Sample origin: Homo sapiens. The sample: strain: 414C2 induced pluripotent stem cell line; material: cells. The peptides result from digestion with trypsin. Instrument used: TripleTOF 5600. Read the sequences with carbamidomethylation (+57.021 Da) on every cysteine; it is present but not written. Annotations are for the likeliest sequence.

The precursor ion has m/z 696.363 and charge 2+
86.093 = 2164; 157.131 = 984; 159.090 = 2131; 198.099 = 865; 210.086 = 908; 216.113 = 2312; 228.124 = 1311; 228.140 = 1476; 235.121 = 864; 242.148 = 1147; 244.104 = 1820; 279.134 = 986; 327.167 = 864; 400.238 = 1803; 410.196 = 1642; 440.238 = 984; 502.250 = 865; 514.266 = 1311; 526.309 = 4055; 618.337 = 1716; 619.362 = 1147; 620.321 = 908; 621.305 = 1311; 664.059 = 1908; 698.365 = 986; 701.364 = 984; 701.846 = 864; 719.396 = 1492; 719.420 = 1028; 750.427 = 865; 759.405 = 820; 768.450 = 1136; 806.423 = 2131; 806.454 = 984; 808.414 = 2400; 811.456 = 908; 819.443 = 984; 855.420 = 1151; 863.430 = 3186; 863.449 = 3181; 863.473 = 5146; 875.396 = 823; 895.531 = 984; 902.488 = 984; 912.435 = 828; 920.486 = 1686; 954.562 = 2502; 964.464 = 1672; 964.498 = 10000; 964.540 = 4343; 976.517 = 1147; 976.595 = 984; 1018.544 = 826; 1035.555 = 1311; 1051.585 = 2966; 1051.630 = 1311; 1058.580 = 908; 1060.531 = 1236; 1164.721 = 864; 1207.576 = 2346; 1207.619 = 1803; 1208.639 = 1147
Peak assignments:
mz,ion
157.13,a2
159.09,imm W
242.15,b3
618.34,y6
701.36,y7-18
719.40,y7
806.42,y8
863.45,y9
964.50,y10
1207.58,y12
Putative IDs:
1. ALGWTGSTGAALMR, secure, 99%
Elemental formula: C60H98N18O18S
Share of listed intensity explained: 25%
Bonds covered: 7 of 13
Protein match: Cytoplasmic 60S subunit biogenesis factor ZNF622 (ZNF622, Q969S3)
Residues: 428-441
Neutral mass: 1390.711 Da
Order not fixed by the main ion series: A1-L2, G9-R14